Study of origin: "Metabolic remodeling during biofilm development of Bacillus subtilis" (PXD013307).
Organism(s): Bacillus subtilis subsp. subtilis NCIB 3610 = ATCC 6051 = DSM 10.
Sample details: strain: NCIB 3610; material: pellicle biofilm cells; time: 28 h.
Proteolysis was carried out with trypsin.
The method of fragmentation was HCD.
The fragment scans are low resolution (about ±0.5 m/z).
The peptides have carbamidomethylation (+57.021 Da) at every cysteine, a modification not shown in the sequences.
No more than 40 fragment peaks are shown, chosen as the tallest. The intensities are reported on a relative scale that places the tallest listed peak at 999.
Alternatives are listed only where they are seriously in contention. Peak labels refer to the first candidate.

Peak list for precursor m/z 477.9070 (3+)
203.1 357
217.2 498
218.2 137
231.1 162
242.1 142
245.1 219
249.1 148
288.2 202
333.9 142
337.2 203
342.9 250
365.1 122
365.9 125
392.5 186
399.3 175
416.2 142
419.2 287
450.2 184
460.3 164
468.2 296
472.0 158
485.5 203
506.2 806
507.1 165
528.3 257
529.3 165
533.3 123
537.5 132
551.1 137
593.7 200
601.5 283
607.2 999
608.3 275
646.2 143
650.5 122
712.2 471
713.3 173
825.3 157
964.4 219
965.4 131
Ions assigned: 288.2 is y2, 419.2 is y3, 506.2 is y4, 607.2 is y5, 964.4 is y8, 203.1 is b2, 468.2 is b4, 712.2 is b6, 825.3 is b7, 450.2 is b4-H2O, 472.0 is parent-H2O^3, 608.3 is y5 isotope, 713.3 is b6 isotope, 965.4 is y8 isotope
Best match: DSQHPFITSMLR
Chance of being right: 0.99
PTMs: none; Chemical formula: C62H98N18O19S; Mass error: +1.1 ppm; Intensity explained: 50%; Protein match: Bifunctional cytochrome P450/NADPH--P450 reductase 2 (cypB, O08336); Location: 170-181; Organism: Bacillus subtilis; Observed mass: 1430.699 Da; Residues whose order the peaks leave open: D1-S2, Q3-H4, P5-F6, L11-R12